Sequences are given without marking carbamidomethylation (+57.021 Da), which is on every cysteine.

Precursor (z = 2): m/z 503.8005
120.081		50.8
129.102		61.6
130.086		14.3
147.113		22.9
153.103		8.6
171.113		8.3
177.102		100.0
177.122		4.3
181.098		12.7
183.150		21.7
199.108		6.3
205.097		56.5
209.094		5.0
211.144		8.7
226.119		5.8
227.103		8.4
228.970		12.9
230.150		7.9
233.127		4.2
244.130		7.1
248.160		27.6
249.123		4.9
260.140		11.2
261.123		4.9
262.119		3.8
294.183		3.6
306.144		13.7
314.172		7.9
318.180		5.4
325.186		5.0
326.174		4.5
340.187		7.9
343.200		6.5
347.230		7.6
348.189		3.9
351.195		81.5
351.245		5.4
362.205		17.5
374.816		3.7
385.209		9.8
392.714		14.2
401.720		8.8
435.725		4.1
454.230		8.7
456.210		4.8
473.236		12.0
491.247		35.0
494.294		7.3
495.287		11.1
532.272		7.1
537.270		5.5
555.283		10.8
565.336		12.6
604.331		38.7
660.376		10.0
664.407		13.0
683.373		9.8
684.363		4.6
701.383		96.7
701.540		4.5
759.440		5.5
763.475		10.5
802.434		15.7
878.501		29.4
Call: KDVVAFVTK - 0.99
PTMs: none
Calculated mass: 1005.5859 Da
Precursor error: +0.6 ppm
Neutral mass: 1005.586 Da
Stretches of unproven order: none
Peak annotations:
120.081 → imm F
129.102 → y1-H2O+
130.086 → y1-NH3+
147.113 → y1+
226.119 → b2-H2O+
227.103 → b2-NH3+
230.150 → y2-H2O+
244.130 → b2+
248.160 → y2+
314.172 → internal DVV
318.180 → internal VAF
325.186 → b3-H2O+
326.174 → b3-NH3+
343.200 → b3+
347.230 → y3+
385.209 → internal DVVA
494.294 → y4+
495.287 → precursor-NH3++
565.336 → y5+
660.376 → b6+
664.407 → y6+
759.440 → b7+
763.475 → y7+
878.501 → y8+

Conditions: Cleavage enzyme: trypsin. Measured on Orbitrap Exploris 480 (HCD).